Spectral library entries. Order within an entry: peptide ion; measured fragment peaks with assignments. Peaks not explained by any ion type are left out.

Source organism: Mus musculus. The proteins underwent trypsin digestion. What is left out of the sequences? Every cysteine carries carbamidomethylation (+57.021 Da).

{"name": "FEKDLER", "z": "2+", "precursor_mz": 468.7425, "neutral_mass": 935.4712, "mz_array": [102.055, 112.087, 120.081, 158.093, 175.119, 240.134, 249.123, 258.145, 277.118, 304.161, 322.177, 330.687, 386.204, 395.209, 417.245, 459.740, 532.273, 660.367, 771.393, 789.409], "intensity_array": [17, 7, 100, 8, 65, 26, 47, 8, 14, 7, 15, 21, 20, 11, 32, 9, 56, 75, 6, 29], "assignment": ["imm E", "imm R-NH3", "imm F", "y1-NH3", "y1", "int EK-H2O", "a2", "int EK", "b2", "y2", "y5-NH3++", "y5++", "y6-H2O++", "y6++", "y3", "p-H2O++", "y4", "y5", "y6-H2O", "y6"]}
How sure: 99%